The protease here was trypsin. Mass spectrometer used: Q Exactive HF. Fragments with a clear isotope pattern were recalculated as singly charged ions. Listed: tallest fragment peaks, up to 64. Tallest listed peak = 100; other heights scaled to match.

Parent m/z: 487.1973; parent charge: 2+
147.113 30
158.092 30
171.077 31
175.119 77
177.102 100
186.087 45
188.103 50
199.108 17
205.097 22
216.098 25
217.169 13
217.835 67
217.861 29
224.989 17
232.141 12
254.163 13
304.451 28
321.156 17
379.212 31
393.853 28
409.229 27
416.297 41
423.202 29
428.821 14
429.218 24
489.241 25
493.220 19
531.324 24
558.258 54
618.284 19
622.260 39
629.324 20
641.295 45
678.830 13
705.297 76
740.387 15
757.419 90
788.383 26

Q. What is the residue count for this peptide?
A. 8 residues in total.

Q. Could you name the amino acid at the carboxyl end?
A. Residue: arginine (R).

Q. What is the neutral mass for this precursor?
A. The value is 972.380 Da, the product of (m/z − 1.00728) and 2.

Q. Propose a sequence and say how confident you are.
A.
1. GFM(+15.99)EM(+15.99)NGR, probability 0.99

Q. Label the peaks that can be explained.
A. 158.092 = y1-NH3; 175.119 = y1; 177.102 = a2; 205.097 = b2; 232.141 = y2; 429.218 = y4-CH4SO; 493.220 = y4; 622.260 = y5; 705.297 = y6-CH4SO

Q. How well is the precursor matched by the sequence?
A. Calc. m/z 487.1969, error +0.7 ppm.

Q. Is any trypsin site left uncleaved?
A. Count: 0.

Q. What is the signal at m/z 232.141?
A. The ion observed at m/z 232.141 is y2. It represents the last 2 residues (GR), charge 1+.